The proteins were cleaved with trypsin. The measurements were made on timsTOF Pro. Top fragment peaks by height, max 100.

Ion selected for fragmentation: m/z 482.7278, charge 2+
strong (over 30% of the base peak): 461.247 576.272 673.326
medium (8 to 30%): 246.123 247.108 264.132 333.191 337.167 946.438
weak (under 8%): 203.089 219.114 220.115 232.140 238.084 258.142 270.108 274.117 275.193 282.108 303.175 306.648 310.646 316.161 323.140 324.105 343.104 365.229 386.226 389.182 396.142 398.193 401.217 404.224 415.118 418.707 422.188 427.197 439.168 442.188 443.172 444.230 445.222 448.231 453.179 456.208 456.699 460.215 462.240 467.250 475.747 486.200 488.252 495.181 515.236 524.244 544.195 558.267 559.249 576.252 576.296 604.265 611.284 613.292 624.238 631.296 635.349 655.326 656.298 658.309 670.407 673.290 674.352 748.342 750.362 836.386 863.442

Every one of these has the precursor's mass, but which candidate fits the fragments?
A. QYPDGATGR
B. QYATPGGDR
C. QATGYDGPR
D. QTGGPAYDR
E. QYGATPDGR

Best fit: A

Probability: 0.99
Peak identities: 232.140 -> y(2), 264.132 -> a(2), 270.108 -> internal-PDG, 274.117 -> b(2)-H2O, 316.161 -> y(3)-NH3, 333.191 -> y(3), 337.167 -> y(7)²⁺, 389.182 -> b(3), 404.224 -> y(4), 461.247 -> y(5), 486.200 -> b(4)-H2O, 558.267 -> y(6)-H2O, 559.249 -> y(6)-NH3, 576.272 -> y(6), 656.298 -> y(7)-NH3, 673.326 -> y(7), 836.386 -> y(8)